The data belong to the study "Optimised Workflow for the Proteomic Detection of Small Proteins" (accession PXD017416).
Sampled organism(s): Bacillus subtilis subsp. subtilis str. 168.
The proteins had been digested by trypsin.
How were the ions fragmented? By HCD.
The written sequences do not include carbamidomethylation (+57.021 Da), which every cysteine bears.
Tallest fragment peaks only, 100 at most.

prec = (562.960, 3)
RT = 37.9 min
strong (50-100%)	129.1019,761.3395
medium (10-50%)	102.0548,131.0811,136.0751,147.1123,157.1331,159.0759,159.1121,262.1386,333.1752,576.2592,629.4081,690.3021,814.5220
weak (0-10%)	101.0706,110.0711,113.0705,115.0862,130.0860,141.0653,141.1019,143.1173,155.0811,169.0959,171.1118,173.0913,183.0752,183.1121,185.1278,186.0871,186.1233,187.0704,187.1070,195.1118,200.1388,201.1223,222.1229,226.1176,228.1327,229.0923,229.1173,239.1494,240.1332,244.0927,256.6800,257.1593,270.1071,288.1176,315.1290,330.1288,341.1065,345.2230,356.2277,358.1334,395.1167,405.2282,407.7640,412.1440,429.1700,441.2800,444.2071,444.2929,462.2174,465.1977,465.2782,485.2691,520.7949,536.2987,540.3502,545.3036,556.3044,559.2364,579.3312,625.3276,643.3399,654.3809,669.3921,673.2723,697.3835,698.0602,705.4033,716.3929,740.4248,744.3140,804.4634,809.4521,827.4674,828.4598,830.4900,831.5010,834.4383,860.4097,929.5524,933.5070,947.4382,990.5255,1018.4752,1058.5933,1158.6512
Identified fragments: 147.11 y1; 262.14 y2; 333.18 y3; 462.22 y4; 576.26 y5; 690.30 y6; 761.34 y7; 860.41 y8; 947.44 y9; 1018.48 y10; 185.13 b2; 441.28 b4; 540.35 b5; 669.39 b6; 740.42 b7; 556.30 b11++; 129.10 y1-H2O; 130.09 y1-NH3; 444.21 y4-H2O; 559.24 y5-NH3; 673.27 y6-NH3; 744.31 y7-NH3; 809.45 b8-H2O; 405.23 b8-H2O++; 157.13 a2; 270.11 internal EAS-H2O; 288.12 internal EAS; 315.13 internal NEA; 356.23 internal KQV; 358.13 internal NNE; 429.17 internal ANNE; 485.27 internal KQVE; 101.07 imm. Q; 102.05 imm. E
Sequence: AIKQVEASVANNEADK
P(correct): 99%
Matched intensity: 52%; Backbone bonds with an ion: 13 of 15; Protein match: Small ribosomal subunit protein bS20 (rpsT, P21477); Position in protein: 31-46; Protein's organism: Bacillus subtilis; Specificity: one end was not made by the enzyme